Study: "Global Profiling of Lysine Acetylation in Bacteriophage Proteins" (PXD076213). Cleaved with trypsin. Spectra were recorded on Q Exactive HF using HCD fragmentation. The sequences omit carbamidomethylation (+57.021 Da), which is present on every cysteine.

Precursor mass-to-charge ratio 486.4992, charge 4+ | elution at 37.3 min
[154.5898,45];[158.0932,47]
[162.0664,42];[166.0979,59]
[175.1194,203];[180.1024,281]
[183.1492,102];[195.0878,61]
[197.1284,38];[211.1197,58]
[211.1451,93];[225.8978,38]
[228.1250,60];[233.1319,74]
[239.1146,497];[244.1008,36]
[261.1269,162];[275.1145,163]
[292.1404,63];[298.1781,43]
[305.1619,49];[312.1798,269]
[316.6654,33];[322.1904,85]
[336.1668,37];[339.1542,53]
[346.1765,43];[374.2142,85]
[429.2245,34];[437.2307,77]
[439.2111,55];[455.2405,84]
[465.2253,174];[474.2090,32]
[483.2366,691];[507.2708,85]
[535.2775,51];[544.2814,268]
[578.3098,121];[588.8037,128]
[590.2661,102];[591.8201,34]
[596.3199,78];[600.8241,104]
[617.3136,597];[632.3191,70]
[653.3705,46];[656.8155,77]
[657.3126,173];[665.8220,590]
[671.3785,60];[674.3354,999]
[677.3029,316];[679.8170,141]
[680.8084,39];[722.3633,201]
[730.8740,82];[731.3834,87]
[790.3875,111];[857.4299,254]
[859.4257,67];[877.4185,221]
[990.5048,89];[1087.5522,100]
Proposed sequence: HTPFLNGYRPQFYFR, probability 0.99
Modifications: none | Molecular formula: C94H127N25O21 | Theoretical neutral mass: 1941.9638 Da | Precursor mass error: +2.0 ppm | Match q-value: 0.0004
Ion assignments: 175.1194 (y1) | 322.1904 (y2) | 632.3191 (y4) | 316.6654 (y4^2+) | 857.4299 (y6) | 429.2245 (y6^2+) | 507.2708 (y7^2+) | 588.8037 (y8^2+) | 617.3136 (y9^2+) | 674.3354 (y10^2+) | 730.8740 (y11^2+) | 239.1146 (b2) | 336.1668 (b3) | 483.2366 (b4) | 596.3199 (b5) | 158.0932 (y1-17) | 305.1619 (y2-17) | 665.8220 (y10-17^2+) | 722.3633 (y11-17^2+) | 465.2253 (b4-18) | 578.3098 (b5-18) | 211.1197 (a2) | 455.2405 (a4) | 346.1765 (internal TPF)